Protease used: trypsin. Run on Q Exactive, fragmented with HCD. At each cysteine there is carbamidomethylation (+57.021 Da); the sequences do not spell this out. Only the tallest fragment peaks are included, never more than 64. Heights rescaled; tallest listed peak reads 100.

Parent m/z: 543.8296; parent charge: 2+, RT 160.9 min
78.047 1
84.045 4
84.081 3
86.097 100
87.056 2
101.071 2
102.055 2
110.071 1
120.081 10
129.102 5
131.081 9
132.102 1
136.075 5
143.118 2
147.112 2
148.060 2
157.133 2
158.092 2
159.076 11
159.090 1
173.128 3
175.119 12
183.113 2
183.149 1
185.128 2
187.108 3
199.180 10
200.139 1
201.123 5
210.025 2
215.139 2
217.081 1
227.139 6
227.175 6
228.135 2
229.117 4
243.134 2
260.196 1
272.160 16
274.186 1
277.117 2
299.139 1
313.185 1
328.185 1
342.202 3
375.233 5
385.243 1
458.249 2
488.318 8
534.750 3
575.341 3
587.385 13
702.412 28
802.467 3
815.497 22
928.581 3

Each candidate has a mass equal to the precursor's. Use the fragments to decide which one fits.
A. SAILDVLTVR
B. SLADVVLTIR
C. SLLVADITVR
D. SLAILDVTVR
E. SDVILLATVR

A - SAILDVLTVR.

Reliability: near certain
Fragment assignments:
imm. L/I: 86.097
a2+: 131.081
int AI-CO: 157.133
y1-NH3+: 158.092
b2+: 159.076
int TV-CO: 173.128
y1+: 175.119
int TV-H2O: 183.113
int AI: 185.128
int IL-CO: 199.180
int TV: 201.123
int LT: 215.139
int IL: 227.175
int LD: 229.117
b3+: 272.160
y2+: 274.186
int LDV: 328.185
int ILD: 342.202
y3+: 375.233
b4+: 385.243
y4+: 488.318
y5+: 587.385
y6+: 702.412
y7+: 815.497
y8+: 928.581